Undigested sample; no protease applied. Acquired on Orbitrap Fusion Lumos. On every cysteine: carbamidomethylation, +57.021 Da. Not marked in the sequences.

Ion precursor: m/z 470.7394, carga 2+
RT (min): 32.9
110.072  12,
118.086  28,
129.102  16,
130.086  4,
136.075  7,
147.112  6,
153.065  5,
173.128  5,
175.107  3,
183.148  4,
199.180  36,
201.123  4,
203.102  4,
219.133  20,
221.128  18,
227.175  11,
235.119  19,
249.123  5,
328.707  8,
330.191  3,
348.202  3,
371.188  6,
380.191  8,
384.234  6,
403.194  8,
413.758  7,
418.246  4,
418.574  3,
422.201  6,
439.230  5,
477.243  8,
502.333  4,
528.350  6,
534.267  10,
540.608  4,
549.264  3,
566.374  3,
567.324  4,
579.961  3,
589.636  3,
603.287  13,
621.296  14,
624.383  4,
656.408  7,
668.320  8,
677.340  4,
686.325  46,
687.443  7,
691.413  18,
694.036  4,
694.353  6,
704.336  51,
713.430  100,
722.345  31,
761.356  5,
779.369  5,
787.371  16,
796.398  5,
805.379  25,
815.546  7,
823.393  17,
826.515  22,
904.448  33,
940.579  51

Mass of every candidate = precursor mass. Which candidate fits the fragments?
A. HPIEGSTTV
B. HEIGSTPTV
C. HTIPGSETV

HPIEGSTTV (A).

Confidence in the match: 99%
Fragment assignments:
y1: 118.086
y2: 219.133
b2: 235.119
b3: 348.202
b4: 477.243
b5: 534.267
b6: 621.296
b7: 722.345
b8: 823.393
y2-H2O: 201.123
b3-H2O: 330.191
b6-H2O: 603.287
b7-H2O: 704.336
b8-H2O: 805.379
b8-H2O^2: 403.194
a7: 694.353
imm H: 110.072